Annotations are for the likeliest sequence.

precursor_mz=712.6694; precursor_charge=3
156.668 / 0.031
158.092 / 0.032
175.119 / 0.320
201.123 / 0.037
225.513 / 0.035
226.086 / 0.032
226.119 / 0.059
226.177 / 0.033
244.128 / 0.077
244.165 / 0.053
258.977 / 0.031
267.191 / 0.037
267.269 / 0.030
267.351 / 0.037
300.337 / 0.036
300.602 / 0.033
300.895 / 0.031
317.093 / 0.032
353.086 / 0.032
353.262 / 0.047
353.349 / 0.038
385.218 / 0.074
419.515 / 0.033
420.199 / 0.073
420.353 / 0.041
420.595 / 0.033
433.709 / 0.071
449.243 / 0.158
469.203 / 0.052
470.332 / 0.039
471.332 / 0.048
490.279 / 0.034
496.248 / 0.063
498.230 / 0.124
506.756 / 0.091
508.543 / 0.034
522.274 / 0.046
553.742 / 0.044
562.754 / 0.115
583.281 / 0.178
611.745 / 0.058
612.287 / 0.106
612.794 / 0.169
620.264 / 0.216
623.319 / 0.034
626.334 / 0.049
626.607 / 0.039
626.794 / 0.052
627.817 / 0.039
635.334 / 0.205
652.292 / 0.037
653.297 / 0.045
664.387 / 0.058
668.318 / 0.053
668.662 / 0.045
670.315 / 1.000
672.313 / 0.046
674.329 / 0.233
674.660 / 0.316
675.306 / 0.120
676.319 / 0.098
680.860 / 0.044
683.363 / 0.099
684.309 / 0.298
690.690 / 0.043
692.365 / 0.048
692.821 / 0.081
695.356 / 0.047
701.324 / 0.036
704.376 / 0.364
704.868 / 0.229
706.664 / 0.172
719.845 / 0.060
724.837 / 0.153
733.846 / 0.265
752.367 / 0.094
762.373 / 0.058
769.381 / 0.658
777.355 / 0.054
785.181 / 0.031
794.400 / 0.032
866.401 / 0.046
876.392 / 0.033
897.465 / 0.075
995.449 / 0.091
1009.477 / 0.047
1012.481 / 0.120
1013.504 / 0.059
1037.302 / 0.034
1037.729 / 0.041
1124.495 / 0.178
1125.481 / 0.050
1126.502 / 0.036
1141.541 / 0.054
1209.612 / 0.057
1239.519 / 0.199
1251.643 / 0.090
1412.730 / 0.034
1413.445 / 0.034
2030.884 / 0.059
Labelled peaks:
175.119: y1 +R
496.248: y4 +SSF
583.281: y5 +S
670.315: y6 +S
769.381: y7 +V
897.465: y8 +K
449.243: y8++
506.756: y9++ +D
1141.541: y10 +E
692.821: y12++ +NE
876.392: y15++ +HTE
674.329: y17+++ +LR
385.218: b3 +DLR
522.274: b4 +H
623.319: b5 +T
752.367: b6 +E
866.401: b7 +N
433.709: b7++
995.449: b8 +E
498.230: b8++
1124.495: b9 +E
562.754: b9++
1239.519: b10 +D
620.264: b10++
684.309: b11++ +K
733.846: b12++ +V
777.355: b13++ +S
158.092: y1-NH3
652.292: y6-H2O
653.297: y6-NH3
626.794: y11-H2O++
553.742: b9-H2O++
611.745: b10-NH3++
675.306: b11-H2O++
724.837: b12-H2O++
201.123: a2
706.664: p-H2O+++
244.128: int. DK
674.660: y17+++ 13C
Potential peptides:
- DLRHTENEEDKVSSSSFR: very strong, 99%
Modified residues: none
Elemental formula: C87H138N28O35
Precursor mass error: -0.7 ppm
Share of listed intensity explained: 62%
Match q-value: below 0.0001
Protein match: Bifunctional coenzyme A synthase (COASY, Q13057)
Taxon: Homo sapiens
Neutral mass: 2134.986 Da

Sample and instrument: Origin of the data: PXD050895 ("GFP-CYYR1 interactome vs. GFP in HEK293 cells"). The sample comes from Homo sapiens. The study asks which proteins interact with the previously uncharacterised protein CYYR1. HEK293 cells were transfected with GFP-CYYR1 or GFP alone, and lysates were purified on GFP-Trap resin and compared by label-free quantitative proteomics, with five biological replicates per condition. Sample conditions: strain: HEK293; material: cell lysate; extract: GFP-Trap affinity pull-down. The peptides result from digestion with trypsin. Fragment spectra were generated by HCD and measured on Q Exactive HF-X.